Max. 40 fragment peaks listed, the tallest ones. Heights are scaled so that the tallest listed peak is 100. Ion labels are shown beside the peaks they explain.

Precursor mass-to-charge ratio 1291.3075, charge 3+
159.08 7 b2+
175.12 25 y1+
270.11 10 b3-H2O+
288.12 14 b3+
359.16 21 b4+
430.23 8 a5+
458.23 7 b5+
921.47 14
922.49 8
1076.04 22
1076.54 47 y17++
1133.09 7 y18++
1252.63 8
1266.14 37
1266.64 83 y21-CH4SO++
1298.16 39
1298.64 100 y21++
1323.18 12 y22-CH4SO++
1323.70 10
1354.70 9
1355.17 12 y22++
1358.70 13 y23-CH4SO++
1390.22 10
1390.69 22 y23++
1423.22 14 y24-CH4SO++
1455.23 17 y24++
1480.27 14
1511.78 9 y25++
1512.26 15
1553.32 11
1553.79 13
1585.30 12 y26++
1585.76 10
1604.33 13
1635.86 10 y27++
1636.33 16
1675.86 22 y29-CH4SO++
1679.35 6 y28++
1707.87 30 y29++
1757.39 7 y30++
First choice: GTEAVGSTFLEAIPM[Oxidation]SLPPDVEFN[Deamidated]RPFLC[Carbamidomethyl]ILYDR (tentative); alternatively GTEAVGSTFLEAIP[Oxidation]MSLPPDVEFN[Deamidated]RPFLC[Carbamidomethyl]ILYDR (doubtful)
Positional isomers that this scan does not fully resolve.

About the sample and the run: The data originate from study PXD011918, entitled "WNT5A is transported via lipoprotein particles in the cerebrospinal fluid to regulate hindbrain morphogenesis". Sample species: Rattus norvegicus. Protease for the digest: trypsin. The instrument in this experiment was LTQ Orbitrap Elite.